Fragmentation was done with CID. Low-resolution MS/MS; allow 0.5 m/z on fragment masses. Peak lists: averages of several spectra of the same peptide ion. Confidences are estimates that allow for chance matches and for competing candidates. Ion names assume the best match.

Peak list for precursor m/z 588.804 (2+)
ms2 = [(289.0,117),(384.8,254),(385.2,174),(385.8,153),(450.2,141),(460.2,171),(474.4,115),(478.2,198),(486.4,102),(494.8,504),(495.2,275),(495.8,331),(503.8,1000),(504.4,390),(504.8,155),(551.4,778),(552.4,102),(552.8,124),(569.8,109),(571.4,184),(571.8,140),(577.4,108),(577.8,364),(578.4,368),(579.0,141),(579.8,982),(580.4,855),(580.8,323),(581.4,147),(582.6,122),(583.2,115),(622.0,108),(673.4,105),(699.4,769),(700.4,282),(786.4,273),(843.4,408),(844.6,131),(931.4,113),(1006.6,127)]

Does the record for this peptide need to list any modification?
No, nothing to report.

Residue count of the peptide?
11 amino acid residues.

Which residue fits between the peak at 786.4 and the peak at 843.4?
Difference 57.0, in line with glycine (G) (residue mass 57.0).

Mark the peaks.
y4 474.4, y6 699.4, y7 786.4, y8 843.4, y9 1006.6, y9++ 503.8, b5 478.2, b9 931.4, b5-H2O 460.2, prec-H2O++ 579.8, y6 isotope 700.4, y8 isotope 844.6

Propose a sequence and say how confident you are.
{"GIYGSPQDIAR": "firm"}

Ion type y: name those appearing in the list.
y4, y6, y7, y8 and y9.

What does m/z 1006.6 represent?
At m/z 1006.6 the ion is y9, which denotes the last 9 residues (YGSPQDIAR), charge 1+.

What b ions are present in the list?
b5 and b9.